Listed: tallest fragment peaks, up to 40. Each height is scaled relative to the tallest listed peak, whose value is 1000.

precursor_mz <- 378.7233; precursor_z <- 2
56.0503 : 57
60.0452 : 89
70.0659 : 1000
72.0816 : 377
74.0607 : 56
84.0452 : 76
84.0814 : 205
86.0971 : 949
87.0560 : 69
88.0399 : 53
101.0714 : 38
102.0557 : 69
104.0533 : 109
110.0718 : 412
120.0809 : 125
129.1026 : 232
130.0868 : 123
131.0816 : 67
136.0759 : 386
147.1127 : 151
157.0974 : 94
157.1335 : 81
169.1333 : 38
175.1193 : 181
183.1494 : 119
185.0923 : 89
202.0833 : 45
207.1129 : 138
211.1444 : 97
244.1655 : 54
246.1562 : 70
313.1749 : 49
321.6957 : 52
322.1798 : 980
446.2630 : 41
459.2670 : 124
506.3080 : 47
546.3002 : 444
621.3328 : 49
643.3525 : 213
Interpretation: LPSNVAR - 98%
Chemical formula: C32H57N11O10
Theoretical neutral mass: 755.4290 Da
Intensity explained: 65%
Cleavages seen: 5 of 6
Protein: Inverted formin-2 (Inf2, Q0GNC1)
Peak assignments: 60.0452 imm S, 70.0659 imm P, 72.0816 imm V, 86.0971 imm L/I, 87.0560 imm N, 157.0974 internal PS-CO, 175.1193 y1, 183.1494 a2, 185.0923 internal PS, 202.0833 internal SN, 211.1444 b2, 246.1562 y2, 313.1749 y6-H2O²⁺, 322.1798 y6²⁺, 459.2670 y4, 546.3002 y5, 643.3525 y6

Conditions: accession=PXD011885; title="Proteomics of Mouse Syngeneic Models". This sample is of Mus musculus origin. Sample conditions: strain: EMT6; tumor type: breast cancer; extract: membrane-enriched fraction. Proteins were cut into peptides with trypsin. The fragmentation method was HCD, and the measurements were made on Q Exactive.